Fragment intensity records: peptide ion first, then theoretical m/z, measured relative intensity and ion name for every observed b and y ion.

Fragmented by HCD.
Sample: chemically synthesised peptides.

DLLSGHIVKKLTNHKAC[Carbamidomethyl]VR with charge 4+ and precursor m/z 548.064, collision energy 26
229.1183: 19 (b2)
342.2024: 3 (b3)
505.2551: 3 (y4)
562.3334: 2 (b15 3+)
568.6665: 2 (y14 3+)
587.6736: 10 (y15 3+)
613.8430: 1 (y10 2+)
616.6843: 63 (y16 3+)
633.3501: 1 (y5)
654.3790: 100 (y17 3+)
677.8904: 1 (y11 2+)
727.4246: 2 (y12 2+)
783.9667: 1 (y13 2+)

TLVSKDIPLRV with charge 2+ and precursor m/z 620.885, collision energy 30
118.0863: 8 (y1)
215.1390: 100 (b2)
314.2074: 22 (b3)
401.2395: 9 (b4)
420.7687: 13 (y7 2+)
464.2847: 40 (y8 2+)
484.3242: 47 (y4)
513.8190: 85 (y9 2+)
570.3610: 18 (y10 2+)
597.4083: 46 (y5)
644.3614: 16 (b6)
712.4352: 55 (y6)
757.4454: 7 (b7)
840.5302: 22 (y7)
927.5622: 83 (y8)
1026.6306: 39 (y9)

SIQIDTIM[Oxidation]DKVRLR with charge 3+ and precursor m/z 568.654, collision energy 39
175.1190: 84 (y1)
201.1234: 62 (b2)
272.1899: 1 (y4 2+)
288.2030: 18 (y2)
329.1819: 31 (b3)
336.2374: 100 (y5 2+)
393.7509: 14 (y6 2+)
442.2660: 4 (b4)
444.3041: 5 (y3)
467.2686: 15 (y7 2+)
523.8106: 12 (y8 2+)
574.3344: 43 (y9 2+)
631.8479: 44 (y10 2+)
671.4675: 31 (y5)
688.3900: 35 (y11 2+)
752.4193: 27 (y12 2+)
765.4214: 2 (b13 2+)
786.4944: 6 (y6)

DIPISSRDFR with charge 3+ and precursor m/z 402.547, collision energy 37
175.1190: 29 (y1)
219.1108: 1 (y3 2+)
229.1183: 4 (b2)
322.1874: 100 (y2)
340.6774: 2 (y5 2+)
384.1934: 16 (y6 2+)
437.2143: 4 (y3)
440.7354: 21 (y7 2+)
489.2618: 19 (y8 2+)
767.3795: 3 (y6)

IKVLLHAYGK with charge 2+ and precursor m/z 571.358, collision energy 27
147.1128: 5 (y1)
204.1343: 9 (y2)
242.1863: 33 (b2)
341.2547: 18 (b3)
367.1976: 8 (y3)
438.2347: 9 (y4)
450.7687: 8 (y8 2+)
454.3388: 7 (b4)
514.8162: 49 (y9 2+)
567.4229: 7 (b5)
575.2936: 24 (y5)
688.3777: 24 (y6)
704.4818: 5 (b6)
775.5189: 4 (b7)
801.4617: 42 (y7)
900.5302: 100 (y8)
938.5822: 8 (b8)
995.6036: 3 (b9)
1028.6251: 4 (y9)

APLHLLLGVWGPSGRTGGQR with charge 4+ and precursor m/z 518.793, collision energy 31
169.0972: 2 (b2)
175.1190: 5 (y1)
305.8300: 10 (y9 3+)
324.8372: 2 (y10 3+)
366.1990: 3 (y7 2+)
386.8636: 2 (y11 3+)
408.2605: 4 (b8 2+)
409.7150: 6 (y8 2+)
419.2401: 3 (b4)
458.2414: 52 (y9 2+)
486.7521: 100 (y10 2+)
518.9683: 4 (b15 3+)
532.3242: 5 (b5)
550.8344: 2 (b10 2+)
579.3452: 3 (b11 2+)
579.7917: 97 (y11 2+)
597.6639: 1 (y17 3+)
629.3260: 5 (y12 2+)
645.4083: 6 (b6)
657.8367: 21 (y13 2+)
714.3787: 5 (y14 2+)
758.4923: 5 (b7)
815.5138: 23 (b8)
914.5822: 17 (b9)

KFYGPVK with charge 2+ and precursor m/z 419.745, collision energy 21
147.1128: 28 (y1)
246.1812: 3 (y2)
276.1707: 8 (b2)
343.2340: 5 (y3)
400.2554: 18 (y4)
439.2340: 4 (b3)
496.2554: 6 (b4)
563.3188: 52 (y5)
593.3082: 2 (b5)
692.3766: 31 (b6)
710.3872: 100 (y6)